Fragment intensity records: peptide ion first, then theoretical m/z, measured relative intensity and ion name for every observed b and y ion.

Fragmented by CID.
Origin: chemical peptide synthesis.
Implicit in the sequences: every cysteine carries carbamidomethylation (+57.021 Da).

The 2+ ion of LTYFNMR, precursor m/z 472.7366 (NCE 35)
175.119 2 [y1]
215.139 29 [b2]
284.139 2 [y4 2+]
306.159 3 [y2]
365.671 19 [y5 2+]
378.202 2 [b3]
416.195 5 [y6 2+]
420.202 14 [y3]
525.271 5 [b4]
567.271 20 [y4]
639.314 2 [b5]
730.334 100 [y5]
770.354 1 [b6]
831.382 8 [y6]

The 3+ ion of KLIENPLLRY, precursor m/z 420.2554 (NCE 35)
178.139 1 [b3 2+]
182.081 2 [y1]
226.137 2 [y3 2+]
242.186 1 [b2]
242.660 1 [b4 2+]
299.682 2 [b5 2+]
331.205 40 [y5 2+]
338.182 6 [y2]
348.208 41 [b6 2+]
355.270 2 [b3]
388.227 3 [y6 2+]
404.750 29 [b7 2+]
451.266 100 [y3]
461.292 3 [b8 2+]
484.313 3 [b4]
509.290 1 [y8 2+]
539.343 12 [b9 2+]
564.350 12 [y4]
598.356 27 [b5]
661.403 4 [y5]
695.409 7 [b6]
775.446 1 [y6]
808.493 1 [b7]
904.489 1 [y7]

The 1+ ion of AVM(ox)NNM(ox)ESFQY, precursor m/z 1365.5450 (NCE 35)
432.191 1 [b4]
457.208 1 [y3]
544.240 1 [y4]
546.234 3 [b5]
673.283 1 [y5]
693.269 11 [b6]
820.318 8 [y6]
822.312 23 [b7]
909.344 21 [b8]
934.361 10 [y7]
1048.404 10 [y8]
1056.412 54 [b9]
1184.471 100 [b10]
1195.439 25 [y9]
1294.508 1 [y10]

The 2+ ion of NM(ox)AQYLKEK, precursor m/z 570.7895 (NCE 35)
259.171 2 [y4 2+]
262.086 37 [b2]
276.155 12 [y2]
333.123 11 [b3]
340.703 1 [y5 2+]
404.250 20 [y3]
433.215 2 [b7 2+]
440.250 10 [y7 2+]
461.181 9 [b4]
497.737 6 [b8 2+]
513.768 24 [y8 2+]
517.334 23 [y4]
624.245 11 [b5]
680.398 35 [y5]
737.329 16 [b6]
808.456 28 [y6]
865.424 7 [b7]
879.493 100 [y7]
994.466 20 [b8]
1026.529 1 [y8]

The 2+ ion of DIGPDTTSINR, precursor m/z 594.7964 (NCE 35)
175.119 1 [y1]
229.118 5 [b2]
286.140 3 [b3]
289.162 4 [y2]
346.190 1 [y6 2+]
383.193 1 [b4]
402.246 3 [y3]
403.704 1 [y7 2+]
452.230 22 [y8 2+]
480.741 100 [y9 2+]
489.278 7 [y4]
498.219 2 [b5]
537.283 3 [y10 2+]
590.326 4 [y5]
691.373 5 [y6]
700.315 3 [b7]
787.347 1 [b8]
806.400 2 [y7]
900.431 3 [b9]
903.453 10 [y8]
960.474 28 [y9]
1014.474 1 [b10]

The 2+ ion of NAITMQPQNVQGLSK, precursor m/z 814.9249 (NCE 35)
234.145 1 [y2]
299.171 8 [b3]
347.229 3 [y3]
373.214 2 [y7 2+]
400.219 12 [b4]
404.250 5 [y4]
437.243 2 [y8 2+]
531.260 7 [b5]
532.309 10 [y5]
549.799 6 [y10 2+]
615.319 5 [y11 2+]
631.377 14 [y6]
659.318 31 [b6]
665.843 15 [y12 2+]
722.385 23 [y13 2+]
745.420 14 [y7]
756.371 6 [b7]
757.903 5 [y14 2+]
873.479 3 [y8]
884.429 9 [b8]
970.532 100 [y9]
998.472 1 [b9]
1097.541 10 [b10]
1098.590 30 [y10]
1225.599 6 [b11]
1229.631 13 [y11]
1282.621 2 [b12]
1330.678 31 [y12]
1395.705 12 [b13]
1443.762 1 [y13]
1482.737 6 [b14]

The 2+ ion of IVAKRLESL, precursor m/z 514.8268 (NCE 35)
213.160 14 [b2]
219.134 5 [y2]
284.197 3 [b3]
309.184 1 [y5 2+]
341.242 1 [b6 2+]
348.177 1 [y3]
373.232 2 [y6 2+]
405.763 14 [b7 2+]
408.751 57 [y7 2+]
412.292 1 [b4]
449.279 76 [b8 2+]
458.285 100 [y8 2+]
461.261 1 [y4]
568.393 3 [b5]
617.362 11 [y5]
681.477 4 [b6]
745.457 11 [y6]
810.520 7 [b7]
816.494 74 [y7]
897.552 1 [b8]
915.562 5 [y8]

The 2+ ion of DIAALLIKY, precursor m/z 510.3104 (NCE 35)
182.081 48 [y1]
229.118 12 [b2]
268.676 1 [y4 2+]
300.155 5 [b3]
310.176 19 [y2]
325.218 1 [y5 2+]
371.193 5 [b4]
396.255 1 [y7 2+]
419.773 90 [b8 2+]
423.260 6 [y3]
452.797 2 [y8 2+]
484.277 13 [b5]
536.344 7 [y4]
597.361 18 [b6]
649.428 5 [y5]
710.445 87 [b7]
720.465 3 [y6]
791.503 17 [y7]
838.540 100 [b8]

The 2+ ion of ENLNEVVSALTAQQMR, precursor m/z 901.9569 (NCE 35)
306.159 3 [y2]
357.177 1 [b3]
434.218 15 [y3]
471.220 1 [b4]
503.261 2 [y9 2+]
562.277 44 [y4]
600.262 5 [b5]
633.314 44 [y5]
699.331 13 [b6]
723.872 1 [y13 2+]
734.361 73 [y6]
780.414 18 [y14 2+]
798.399 20 [b7]
837.436 8 [y15 2+]
847.445 51 [y7]
885.431 7 [b8]
918.483 26 [y8]
956.468 15 [b9]
1005.515 100 [y9]
1069.552 25 [b10]
1104.583 57 [y10]
1170.600 15 [b11]
1203.651 19 [y11]
1241.637 14 [b12]
1332.694 6 [y12]
1369.696 9 [b13]
1446.737 6 [y13]
1497.754 5 [b14]
1559.821 1 [y14]
1628.795 7 [b15]

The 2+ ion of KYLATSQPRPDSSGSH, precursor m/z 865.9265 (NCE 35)
243.109 1 [y2]
292.166 1 [b2]
300.130 3 [y3]
387.162 12 [y4]
405.250 2 [b3]
445.243 1 [b8 2+]
470.218 1 [y9 2+]
474.194 37 [y5]
476.287 8 [b4]
523.293 1 [b9 2+]
534.247 1 [y10 2+]
577.334 7 [b5]
628.287 3 [y12 2+]
629.333 5 [b11 2+]
663.805 7 [y13 2+]
664.366 21 [b6]
686.274 13 [y7]
716.365 3 [b13 2+]
720.347 55 [y14 2+]
744.876 5 [b14 2+]
788.392 33 [b15 2+]
792.425 36 [b7]
801.879 83 [y15 2+]
842.375 16 [y8]
889.478 4 [b8]
939.428 100 [y9]
1045.579 21 [b9]
1067.486 13 [y10]
1142.632 3 [b10]
1154.518 30 [y11]
1255.566 36 [y12]
1257.659 58 [b11]
1326.603 29 [y13]
1344.691 4 [b12]
1431.723 1 [b13]
1439.687 13 [y14]
1488.744 8 [b14]
1575.776 12 [b15]
1602.751 2 [y15]

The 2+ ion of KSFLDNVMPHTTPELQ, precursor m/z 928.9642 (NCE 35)
260.160 1 [y2]
363.203 1 [b3]
389.203 1 [y3]
468.236 3 [b8 2+]
476.287 3 [b4]
486.256 37 [y4]
527.255 2 [y9 2+]
585.292 2 [b10 2+]
587.304 11 [y5]
591.314 14 [b5]
635.816 4 [b11 2+]
686.340 5 [b12 2+]
688.351 7 [y6]
691.324 1 [y12 2+]
705.357 7 [b6]
734.866 3 [b13 2+]
799.388 24 [b14 2+]
804.425 20 [b7]
821.401 5 [y14 2+]
825.410 14 [y7]
855.930 100 [b15 2+]
864.917 8 [y15 2+]
922.463 3 [y8]
935.466 13 [b8]
1032.518 5 [b9]
1053.503 29 [y9]
1152.572 7 [y10]
1169.577 18 [b10]
1266.615 19 [y11]
1270.625 20 [b11]
1371.673 50 [b12]
1381.642 8 [y12]
1468.725 1 [b13]
1494.726 3 [y13]
1597.768 2 [b14]
1641.794 2 [y14]
1710.852 3 [b15]
1728.826 2 [y15]

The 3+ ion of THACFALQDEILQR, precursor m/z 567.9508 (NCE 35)
175.119 9 [y1]
208.634 1 [y3 2+]
239.114 1 [b2]
265.176 1 [y4 2+]
303.178 38 [y2]
309.129 1 [b5 2+]
310.151 1 [b3]
329.698 2 [y5 2+]
344.647 12 [b6 2+]
387.211 23 [y6 2+]
401.189 69 [b7 2+]
416.262 72 [y3]
451.241 38 [y7 2+]
465.219 29 [b8 2+]
470.182 3 [b4]
507.783 20 [y8 2+]
522.732 32 [b9 2+]
529.346 38 [y4]
543.301 3 [y9 2+]
587.253 51 [b10 2+]
617.250 8 [b5]
643.795 100 [b11 2+]
658.388 22 [y5]
688.287 40 [b6]
696.851 1 [y11 2+]
700.337 69 [b12 2+]
732.369 2 [y12 2+]
764.367 73 [b13 2+]
773.415 66 [y6]
801.371 32 [b7]
901.474 22 [y7]
929.430 11 [b8]
1014.558 3 [y8]
1044.457 3 [b9]
1085.595 1 [y9]
1173.499 6 [b10]
1286.583 1 [b11]

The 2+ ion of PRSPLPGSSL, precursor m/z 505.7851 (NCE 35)
219.134 6 [y2]
254.161 3 [b2]
276.169 1 [b5 2+]
306.166 1 [y3]
324.695 2 [b6 2+]
341.193 2 [b3]
353.206 1 [b7 2+]
363.187 1 [y4]
396.722 6 [b8 2+]
438.246 1 [b4]
440.238 46 [b9 2+]
457.259 1 [y9 2+]
460.240 88 [y5]
551.330 100 [b5]
573.324 1 [y6]
648.383 2 [b6]
670.377 1 [y7]
705.404 5 [b7]
757.409 3 [y8]
792.436 10 [b8]
879.468 3 [b9]
913.510 1 [y9]